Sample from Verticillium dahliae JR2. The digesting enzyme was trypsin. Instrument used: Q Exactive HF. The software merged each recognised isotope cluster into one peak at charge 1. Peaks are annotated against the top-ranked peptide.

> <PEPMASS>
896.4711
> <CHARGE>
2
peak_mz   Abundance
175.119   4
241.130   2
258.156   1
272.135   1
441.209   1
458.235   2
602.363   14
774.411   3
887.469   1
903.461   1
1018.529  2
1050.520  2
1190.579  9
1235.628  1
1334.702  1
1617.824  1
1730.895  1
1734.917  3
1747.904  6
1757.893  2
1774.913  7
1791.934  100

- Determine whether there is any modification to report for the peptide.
  Yes, as follows: carbamidomethylation on K6.

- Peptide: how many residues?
  15 amino acid residues.

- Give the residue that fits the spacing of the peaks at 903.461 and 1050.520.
  Here the gap is 147.059, a match for phenylalanine (F) with its residue mass of 147.068.

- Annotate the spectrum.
  175.119 (y(1) +R) | 602.363 (y(5)) | 774.411 (y(7) +GD) | 903.461 (y(8) +E) | 1050.520 (y(9) +F) | 1235.628 (y(10) +K(+57.02)) | 1334.702 (y(11) +V) | 258.156 (b(2) +TR) | 458.235 (b(4) +AE) | 1018.529 (b(8)) | 1190.579 (b(10) +GD) | 1617.824 (b(14)) | 272.135 (y(2)-NH3) | 241.130 (b(2)-NH3) | 441.209 (b(4)-NH3) | 887.469 (precursor-H2O²⁺) | 1791.934 (precursor)

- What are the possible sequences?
  - TRAEVK(+57.02)FEGDTLVNR	0.90

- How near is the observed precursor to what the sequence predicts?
  theoretical_mz=896.4710; error=+0.1 ppm.

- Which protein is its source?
  Green fluorescent protein (GFP, P42212, Aequorea victoria), residues 108 to 122.